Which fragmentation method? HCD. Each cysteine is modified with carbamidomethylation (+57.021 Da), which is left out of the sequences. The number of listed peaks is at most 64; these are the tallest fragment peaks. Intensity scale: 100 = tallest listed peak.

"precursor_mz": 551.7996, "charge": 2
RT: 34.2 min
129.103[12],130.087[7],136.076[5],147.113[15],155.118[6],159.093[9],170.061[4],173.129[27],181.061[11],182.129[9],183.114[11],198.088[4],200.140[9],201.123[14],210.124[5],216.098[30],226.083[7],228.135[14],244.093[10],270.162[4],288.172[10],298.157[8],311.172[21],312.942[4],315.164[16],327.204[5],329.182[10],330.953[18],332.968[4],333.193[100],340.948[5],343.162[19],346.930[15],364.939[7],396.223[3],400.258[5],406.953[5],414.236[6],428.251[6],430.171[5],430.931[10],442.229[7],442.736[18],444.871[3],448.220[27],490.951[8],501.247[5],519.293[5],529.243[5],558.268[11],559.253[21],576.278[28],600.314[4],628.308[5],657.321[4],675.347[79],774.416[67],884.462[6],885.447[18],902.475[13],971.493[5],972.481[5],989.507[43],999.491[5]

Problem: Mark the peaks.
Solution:
mz,ion
147.113,y_1 +K
333.193,y_2 +W
448.220,y_3 +D
576.278,y_4 +Q
675.347,y_5 +V
774.416,y_6 +V
902.475,y_7 +Q
989.507,y_8 +S
201.123,b_2 +IS
329.182,b_3 +Q
428.251,b_4 +V
129.103,y_1-H2O
130.087,y_1-NH3
558.268,y_4-H2O
559.253,y_4-NH3
884.462,y_7-H2O
885.447,y_7-NH3
442.736,y_7-H2O^2+
971.493,y_8-H2O
972.481,y_8-NH3
183.114,b_2-H2O
311.172,b_3-H2O
173.129,a_2
400.258,a_4
198.088,internal-SQ-H2O
200.140,internal-QV-CO
216.098,internal-SQ
228.135,internal-QV
244.093,internal-QD
315.164,internal-SQV
327.204,internal-QVV
343.162,internal-VQD
414.236,internal-SQVV
430.171,internal-QDW
442.229,internal-VVQD
529.243,internal-VQDW
159.093,imm(W)

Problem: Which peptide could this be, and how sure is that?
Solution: ISQVVQDWK
Match confidence: 99%

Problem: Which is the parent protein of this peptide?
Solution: Neuronal acetylcholine receptor subunit beta-3 (CHRNB3, Q05901), residues 412 to 420.